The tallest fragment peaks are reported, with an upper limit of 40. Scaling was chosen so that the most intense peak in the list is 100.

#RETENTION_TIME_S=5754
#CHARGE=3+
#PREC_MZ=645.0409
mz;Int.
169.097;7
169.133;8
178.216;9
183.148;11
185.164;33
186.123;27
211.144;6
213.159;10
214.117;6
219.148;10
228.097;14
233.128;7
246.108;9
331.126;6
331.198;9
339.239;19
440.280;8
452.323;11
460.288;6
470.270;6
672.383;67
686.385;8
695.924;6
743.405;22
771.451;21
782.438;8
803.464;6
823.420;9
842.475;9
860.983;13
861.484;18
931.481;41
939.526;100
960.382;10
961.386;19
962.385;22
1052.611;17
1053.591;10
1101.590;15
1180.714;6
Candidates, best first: {"VLDSGAPIKIPVGPETLGR(me)": "75%", "VLDSGAPIKIPVGPE(me)TLGR": "10%"}
Protein match: ATP synthase F(1) complex subunit beta, mitochondrial (ATP5F1B, P06576) | Location: 125-143
Annotated peaks for the first candidate:
m/z 185.164: a2
m/z 213.159: b2
m/z 331.126: int DSGA
m/z 339.239: int PIK
m/z 452.323: int PIKI
m/z 460.288: y4
m/z 470.270: y9^2
m/z 686.385: y6
m/z 695.924: y13^2
m/z 743.405: y7
m/z 803.464: y16^2
m/z 842.475: y8
m/z 860.983: y17^2
m/z 861.484: y17^2 13C
m/z 939.526: y9
m/z 1052.611: y10
m/z 1180.714: y11

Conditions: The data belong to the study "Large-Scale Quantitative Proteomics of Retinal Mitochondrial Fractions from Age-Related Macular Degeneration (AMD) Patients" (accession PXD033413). Material from Homo sapiens was analysed. Experimental condition: material: retinal pigment epithelium, organelle-enriched fraction; clinical group: early AMD (Minnesota Grading System stage 2). The protease used was trypsin. For these measurements the instrument was Orbitrap Fusion Lumos.